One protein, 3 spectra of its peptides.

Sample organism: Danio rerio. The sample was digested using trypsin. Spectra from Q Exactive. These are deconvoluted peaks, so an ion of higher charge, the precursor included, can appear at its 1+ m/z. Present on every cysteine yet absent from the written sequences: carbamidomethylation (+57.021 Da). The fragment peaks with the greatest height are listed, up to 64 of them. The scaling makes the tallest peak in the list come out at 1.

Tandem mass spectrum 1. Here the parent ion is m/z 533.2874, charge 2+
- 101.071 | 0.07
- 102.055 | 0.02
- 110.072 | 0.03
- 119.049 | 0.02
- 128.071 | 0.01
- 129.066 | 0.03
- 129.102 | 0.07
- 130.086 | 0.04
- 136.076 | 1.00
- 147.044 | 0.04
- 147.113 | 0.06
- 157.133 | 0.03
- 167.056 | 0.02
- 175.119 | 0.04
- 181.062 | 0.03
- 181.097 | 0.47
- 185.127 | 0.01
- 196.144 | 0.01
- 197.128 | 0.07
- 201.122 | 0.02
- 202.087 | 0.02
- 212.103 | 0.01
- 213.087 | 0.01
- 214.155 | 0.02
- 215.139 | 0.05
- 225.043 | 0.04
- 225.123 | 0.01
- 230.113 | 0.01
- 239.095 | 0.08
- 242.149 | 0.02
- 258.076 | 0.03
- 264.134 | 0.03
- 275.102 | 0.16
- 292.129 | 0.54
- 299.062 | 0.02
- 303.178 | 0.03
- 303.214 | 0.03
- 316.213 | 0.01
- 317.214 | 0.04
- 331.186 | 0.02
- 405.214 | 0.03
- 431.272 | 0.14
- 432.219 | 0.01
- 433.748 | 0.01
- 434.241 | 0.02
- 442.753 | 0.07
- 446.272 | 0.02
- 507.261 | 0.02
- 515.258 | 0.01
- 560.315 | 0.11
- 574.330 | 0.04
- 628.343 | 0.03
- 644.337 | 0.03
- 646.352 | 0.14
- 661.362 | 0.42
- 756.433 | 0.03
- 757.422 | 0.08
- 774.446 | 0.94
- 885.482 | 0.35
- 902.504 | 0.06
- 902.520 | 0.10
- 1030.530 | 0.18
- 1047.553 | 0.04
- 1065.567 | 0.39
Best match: YQLTEQRK, 99%
Interpreted peaks: 147.113 y1 +K | 303.214 y2 +R | 431.272 y3 +Q | 560.315 y4 +E | 661.362 y5 +T | 331.186 y5^2 | 774.446 y6 +L | 902.504 y7 +Q | 292.129 b2 +YQ | 405.214 b3 +L | 129.102 y1-H2O | 130.086 y1-NH3 | 644.337 y5-NH3 | 756.433 y6-H2O | 757.422 y6-NH3 | 885.482 y7-NH3 | 442.753 y7-H2O^2 | 275.102 b2-NH3 | 264.134 a2 | 1065.567 prec | 197.128 internal LT-H2O | 214.155 internal QL-CO | 215.139 internal LT | 242.149 internal QL | 515.258 internal TEQR | 101.071 imm. Q | 102.055 imm. E | 136.076 imm. Y

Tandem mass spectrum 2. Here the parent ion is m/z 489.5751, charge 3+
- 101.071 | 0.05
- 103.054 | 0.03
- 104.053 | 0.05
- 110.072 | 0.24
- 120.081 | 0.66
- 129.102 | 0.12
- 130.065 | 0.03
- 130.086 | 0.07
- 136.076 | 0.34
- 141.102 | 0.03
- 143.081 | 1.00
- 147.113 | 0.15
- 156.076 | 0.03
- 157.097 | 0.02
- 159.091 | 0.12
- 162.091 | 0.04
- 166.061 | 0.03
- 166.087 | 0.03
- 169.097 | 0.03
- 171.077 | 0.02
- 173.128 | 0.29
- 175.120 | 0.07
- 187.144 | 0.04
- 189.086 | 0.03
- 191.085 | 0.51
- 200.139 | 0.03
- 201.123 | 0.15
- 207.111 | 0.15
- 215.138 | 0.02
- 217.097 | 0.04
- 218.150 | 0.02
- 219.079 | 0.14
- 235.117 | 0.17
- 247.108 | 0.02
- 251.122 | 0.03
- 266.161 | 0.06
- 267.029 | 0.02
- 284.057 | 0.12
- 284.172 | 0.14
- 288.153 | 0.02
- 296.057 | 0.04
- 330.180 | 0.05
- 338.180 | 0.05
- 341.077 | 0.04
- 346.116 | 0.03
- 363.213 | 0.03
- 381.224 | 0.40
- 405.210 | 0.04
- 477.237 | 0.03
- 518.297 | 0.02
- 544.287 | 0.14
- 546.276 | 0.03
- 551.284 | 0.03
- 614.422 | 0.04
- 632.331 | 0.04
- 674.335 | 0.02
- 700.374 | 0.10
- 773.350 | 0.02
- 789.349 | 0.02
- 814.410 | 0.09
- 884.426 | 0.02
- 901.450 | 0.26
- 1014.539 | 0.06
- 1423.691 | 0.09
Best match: SMFSLSNGVYPHK, 99%
Interpreted peaks: 147.113 y1 +K | 284.172 y2 +H | 381.224 y3 +P | 544.287 y4 +Y | 700.374 y6 +GV | 814.410 y7 +N | 901.450 y8 +S | 1014.539 y9 +L | 551.284 y10^2 +S | 219.079 b2 +SM | 129.102 y1-H2O | 130.086 y1-NH3 | 266.161 y2-H2O | 363.213 y3-H2O | 884.426 y8-NH3 | 191.085 a2 | 157.097 internal GV | 173.128 internal SL-CO | 201.123 internal SL | 235.117 internal PH | 288.153 internal SLS | 104.053 imm. M | 110.072 imm. H | 120.081 imm. F | 136.076 imm. Y

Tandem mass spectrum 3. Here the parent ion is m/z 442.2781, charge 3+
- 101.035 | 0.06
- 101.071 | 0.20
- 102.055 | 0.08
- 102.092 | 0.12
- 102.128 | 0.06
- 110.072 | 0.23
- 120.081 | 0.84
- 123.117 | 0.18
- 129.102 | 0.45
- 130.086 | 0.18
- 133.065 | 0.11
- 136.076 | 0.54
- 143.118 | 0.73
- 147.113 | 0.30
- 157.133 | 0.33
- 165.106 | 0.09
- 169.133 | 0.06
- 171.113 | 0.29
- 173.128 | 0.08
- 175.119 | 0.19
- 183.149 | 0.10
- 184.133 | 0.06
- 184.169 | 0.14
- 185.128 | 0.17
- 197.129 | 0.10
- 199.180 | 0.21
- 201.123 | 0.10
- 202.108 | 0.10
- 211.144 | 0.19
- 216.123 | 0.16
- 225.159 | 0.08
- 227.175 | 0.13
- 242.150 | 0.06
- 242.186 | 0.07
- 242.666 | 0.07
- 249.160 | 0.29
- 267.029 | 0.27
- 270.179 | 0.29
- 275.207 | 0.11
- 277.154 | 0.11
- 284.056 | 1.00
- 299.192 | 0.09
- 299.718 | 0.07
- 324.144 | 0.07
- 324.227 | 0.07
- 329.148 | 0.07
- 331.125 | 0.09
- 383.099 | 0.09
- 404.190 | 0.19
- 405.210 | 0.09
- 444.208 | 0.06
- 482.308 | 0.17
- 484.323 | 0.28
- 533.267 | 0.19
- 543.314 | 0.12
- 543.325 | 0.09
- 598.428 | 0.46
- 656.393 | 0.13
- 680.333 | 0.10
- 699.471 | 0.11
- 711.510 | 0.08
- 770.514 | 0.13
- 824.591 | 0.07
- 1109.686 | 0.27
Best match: AVDSQLLPLIKK, 99%
Interpreted peaks: 147.113 y1 +K | 275.207 y2 +K | 598.428 y5 +PLI | 299.718 y5^2 | 711.510 y6 +L | 824.591 y7 +L | 171.113 b2 +AV | 129.102 y1-H2O | 130.086 y1-NH3 | 143.118 a2 | 101.071 imm. Q

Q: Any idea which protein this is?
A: Large ribosomal subunit protein eL6 (rpl6, Q567N5).

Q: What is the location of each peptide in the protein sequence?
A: YQLTEQRK (217-224), AVDSQLLPLIKK (229-240), SMFSLSNGVYPHK (250-262).

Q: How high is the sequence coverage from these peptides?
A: Covered residues: 33/265 (12%).